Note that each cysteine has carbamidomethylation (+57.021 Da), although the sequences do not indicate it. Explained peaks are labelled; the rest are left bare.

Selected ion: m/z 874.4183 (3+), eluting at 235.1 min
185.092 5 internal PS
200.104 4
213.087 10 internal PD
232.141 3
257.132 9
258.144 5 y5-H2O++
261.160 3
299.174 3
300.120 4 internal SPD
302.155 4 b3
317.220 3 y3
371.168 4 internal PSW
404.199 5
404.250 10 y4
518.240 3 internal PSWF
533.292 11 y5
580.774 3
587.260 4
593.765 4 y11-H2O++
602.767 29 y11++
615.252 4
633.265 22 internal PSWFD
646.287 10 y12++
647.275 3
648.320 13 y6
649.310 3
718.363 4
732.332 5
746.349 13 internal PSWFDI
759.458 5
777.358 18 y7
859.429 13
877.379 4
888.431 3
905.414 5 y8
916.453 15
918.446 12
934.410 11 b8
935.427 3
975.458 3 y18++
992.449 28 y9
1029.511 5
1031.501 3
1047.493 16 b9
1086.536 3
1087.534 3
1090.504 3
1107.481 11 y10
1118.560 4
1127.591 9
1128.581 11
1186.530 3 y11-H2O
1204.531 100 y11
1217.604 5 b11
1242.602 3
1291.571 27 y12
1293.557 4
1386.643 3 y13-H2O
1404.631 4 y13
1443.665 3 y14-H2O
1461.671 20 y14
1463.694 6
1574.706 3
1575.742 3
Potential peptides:
1. VAMPSWFDIIGLSPDSQEDESGIK (confidence 0.99)
Calculated monoisotopic mass: 2620.2367 Da
Intensity explained: 71%
Protein: Acyl-protein thioesterase 1 (LYPLA1, O75608)
Organism: Homo sapiens
Observed mass: 2620.233 Da
Order not fixed by the main ion series: V1-M3, P4-W6, F7-D8, G22-K24

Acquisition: Sample origin: Homo sapiens. The sample: strain: OVISE; material: cultured cells; genotype: ARID1A mutant with tet-inducible wild-type ARID1A; treatment: vehicle (DMSO); time: 96 h; medium: RPMI 1640 with 10% fetal calf serum. Which fragmentation method? HCD.